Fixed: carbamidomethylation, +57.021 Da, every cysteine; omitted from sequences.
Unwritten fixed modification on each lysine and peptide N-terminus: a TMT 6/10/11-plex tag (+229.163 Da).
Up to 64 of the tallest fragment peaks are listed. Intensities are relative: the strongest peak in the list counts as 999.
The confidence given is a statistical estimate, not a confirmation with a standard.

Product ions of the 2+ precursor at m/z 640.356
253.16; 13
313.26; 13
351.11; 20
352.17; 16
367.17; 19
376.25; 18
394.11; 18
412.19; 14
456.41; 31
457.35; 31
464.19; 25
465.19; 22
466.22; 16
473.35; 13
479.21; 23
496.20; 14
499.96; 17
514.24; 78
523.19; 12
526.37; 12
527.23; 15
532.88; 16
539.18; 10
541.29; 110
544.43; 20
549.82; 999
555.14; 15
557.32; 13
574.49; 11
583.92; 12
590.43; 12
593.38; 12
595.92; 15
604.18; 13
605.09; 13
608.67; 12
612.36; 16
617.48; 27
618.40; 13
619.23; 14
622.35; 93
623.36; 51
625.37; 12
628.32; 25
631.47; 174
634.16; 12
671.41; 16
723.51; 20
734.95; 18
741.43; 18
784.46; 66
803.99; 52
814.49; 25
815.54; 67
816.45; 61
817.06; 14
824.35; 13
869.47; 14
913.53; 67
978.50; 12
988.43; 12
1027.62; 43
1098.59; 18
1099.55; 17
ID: IITNLENAY (90%)
Molecular formula: C55[13C]4H95N12[15N]O18; Calculated monoisotopic mass: 1278.7023 Da; Precursor neutral mass: 1278.697 Da; Specificity: one end was not made by the enzyme
Identified fragments:
- 631.47: precursor-H2O++
- 913.53: b6
- 784.46: b5
- 1027.62: b7
- 456.41: b2
- 479.21: y4-NH3

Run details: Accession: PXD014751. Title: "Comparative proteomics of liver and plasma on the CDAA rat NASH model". The material is from Rattus norvegicus. Proteins were subjected to digestion with trypsin. Acquisition details: instrument Orbitrap Fusion Lumos, fragmentation CID. Fragment masses are of low resolution, good to about 0.5 m/z.